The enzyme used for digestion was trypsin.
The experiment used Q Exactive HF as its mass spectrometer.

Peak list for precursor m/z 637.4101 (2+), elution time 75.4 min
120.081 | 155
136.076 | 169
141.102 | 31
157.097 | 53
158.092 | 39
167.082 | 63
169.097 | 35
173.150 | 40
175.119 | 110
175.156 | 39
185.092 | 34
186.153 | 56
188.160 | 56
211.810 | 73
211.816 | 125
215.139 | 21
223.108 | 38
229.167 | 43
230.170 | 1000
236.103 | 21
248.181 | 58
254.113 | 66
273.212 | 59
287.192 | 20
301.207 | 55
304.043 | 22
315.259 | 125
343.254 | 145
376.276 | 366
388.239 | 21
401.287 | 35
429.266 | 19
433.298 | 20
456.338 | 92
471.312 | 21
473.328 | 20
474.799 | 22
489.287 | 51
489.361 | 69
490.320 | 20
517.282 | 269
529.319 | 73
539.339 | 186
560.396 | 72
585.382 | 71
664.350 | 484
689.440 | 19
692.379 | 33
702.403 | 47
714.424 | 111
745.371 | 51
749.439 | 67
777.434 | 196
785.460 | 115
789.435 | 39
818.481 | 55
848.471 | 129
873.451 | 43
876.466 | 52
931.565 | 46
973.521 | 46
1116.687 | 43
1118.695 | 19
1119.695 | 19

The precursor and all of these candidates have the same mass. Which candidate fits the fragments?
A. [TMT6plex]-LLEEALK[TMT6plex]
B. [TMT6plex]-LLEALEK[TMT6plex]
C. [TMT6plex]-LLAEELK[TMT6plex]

A fits best.

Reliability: 99%
Peak assignments:
* 230.170 = whole tag
* 315.259 = a1
* 343.254 = b1
* 376.276 = y1
* 456.338 = b2
* 489.361 = y2
* 560.396 = y3
* 585.382 = b3
* 689.440 = y4
* 714.424 = b4
* 785.460 = b5
* 818.481 = y5
* 931.565 = y6